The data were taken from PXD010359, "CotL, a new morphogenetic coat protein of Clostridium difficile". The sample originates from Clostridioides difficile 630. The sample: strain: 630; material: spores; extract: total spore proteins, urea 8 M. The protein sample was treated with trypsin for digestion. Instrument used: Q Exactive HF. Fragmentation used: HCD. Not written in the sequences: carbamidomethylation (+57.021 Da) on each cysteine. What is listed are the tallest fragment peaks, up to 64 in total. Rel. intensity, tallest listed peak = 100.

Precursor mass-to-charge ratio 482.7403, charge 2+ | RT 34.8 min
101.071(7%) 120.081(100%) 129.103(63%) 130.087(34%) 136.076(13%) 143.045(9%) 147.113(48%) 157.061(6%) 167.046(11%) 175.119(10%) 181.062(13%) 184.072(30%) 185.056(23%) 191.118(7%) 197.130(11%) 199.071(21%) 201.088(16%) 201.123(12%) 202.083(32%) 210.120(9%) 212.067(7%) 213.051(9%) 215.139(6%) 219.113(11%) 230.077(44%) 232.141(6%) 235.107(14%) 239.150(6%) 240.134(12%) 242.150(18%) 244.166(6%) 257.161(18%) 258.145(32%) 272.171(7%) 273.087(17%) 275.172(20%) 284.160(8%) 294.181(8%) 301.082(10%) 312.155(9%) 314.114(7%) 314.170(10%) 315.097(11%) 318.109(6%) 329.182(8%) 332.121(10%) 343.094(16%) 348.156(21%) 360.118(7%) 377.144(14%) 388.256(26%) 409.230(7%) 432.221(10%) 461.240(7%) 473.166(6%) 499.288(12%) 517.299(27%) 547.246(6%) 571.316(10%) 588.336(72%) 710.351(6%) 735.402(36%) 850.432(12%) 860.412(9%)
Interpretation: NDFAELQK
Confidence: 99%
PTMs: none
Formula: C42H65N11O15
Cleavages seen: 7 of 7
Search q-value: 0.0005
Measured neutral mass: 963.466 Da
Order not fixed by the main ion series: none
Annotated peaks:
120.081: immonium F
588.336: y5
129.103: y1-H2O
147.113: y1
230.077: b2
735.402: y6
130.087: y1-NH3
202.083: a2
258.145: y2-NH3
517.299: y4
388.256: y3
348.156: internal FAE
275.172: y2
242.150: internal LQ
257.161: y2-H2O
201.088: internal AE
377.144: b3
850.432: y7
499.288: y4-H2O
219.113: internal FA
314.170: internal AEL
213.051: b2-NH3
101.071: immonium Q
212.067: b2-H2O
360.118: b3-NH3
461.240: internal FAEL
191.118: internal FA-CO